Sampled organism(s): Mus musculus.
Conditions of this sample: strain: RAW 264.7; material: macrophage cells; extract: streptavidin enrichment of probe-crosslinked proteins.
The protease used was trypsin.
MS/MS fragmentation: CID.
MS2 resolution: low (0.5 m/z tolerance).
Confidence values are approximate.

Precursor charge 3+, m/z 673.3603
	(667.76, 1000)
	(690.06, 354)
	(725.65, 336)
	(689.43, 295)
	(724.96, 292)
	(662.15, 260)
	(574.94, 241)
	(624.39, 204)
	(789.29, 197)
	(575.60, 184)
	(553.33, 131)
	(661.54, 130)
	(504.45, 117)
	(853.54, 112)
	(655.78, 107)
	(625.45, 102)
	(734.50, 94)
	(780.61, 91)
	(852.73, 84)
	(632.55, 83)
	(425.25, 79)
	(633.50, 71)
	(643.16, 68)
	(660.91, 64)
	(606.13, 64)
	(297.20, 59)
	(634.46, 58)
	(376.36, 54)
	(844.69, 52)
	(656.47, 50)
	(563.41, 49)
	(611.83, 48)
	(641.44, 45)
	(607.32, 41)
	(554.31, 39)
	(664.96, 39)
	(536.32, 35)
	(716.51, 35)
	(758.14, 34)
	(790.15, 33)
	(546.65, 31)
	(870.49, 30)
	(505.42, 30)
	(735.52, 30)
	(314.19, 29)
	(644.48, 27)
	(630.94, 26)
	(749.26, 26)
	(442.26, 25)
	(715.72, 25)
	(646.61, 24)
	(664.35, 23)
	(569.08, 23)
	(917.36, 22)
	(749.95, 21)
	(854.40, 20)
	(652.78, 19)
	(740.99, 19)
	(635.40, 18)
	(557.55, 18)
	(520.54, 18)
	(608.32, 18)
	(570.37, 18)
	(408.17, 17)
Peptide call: QGQQQAGGDGK[TMT6plex]TEQK[TMT6plex]
Reliability: very strong
Next best: none
Error: -0.2 ppm; Explained intensity: 54%; Bond coverage: 9 of 14; Taxon: Mus musculus
Assignments: 376.36: y1+ +K[TMT6plex], 504.45: y2+ +Q, 734.50: y4+ +TE, 574.94: y6++ +GK[TMT6plex], 632.55: y7++ +D, 689.43: y9++ +GG, 724.96: y10++ +A, 789.29: y11++ +Q, 314.19: b3+ +QGQ, 442.26: b4+ +Q, 570.37: b5+ +Q, 641.44: b6+ +A, 870.49: b9+ +GGD, 758.14: b13++, 297.20: b3-NH3+, 425.25: b4-NH3+, 553.33: b5-NH3+, 624.39: b6-NH3+, 667.76: precursor-H2O+++, 505.42: y2+ isotope, 554.31: b5-NH3+ isotope, 625.45: b6-NH3+ isotope, 735.52: y4+ isotope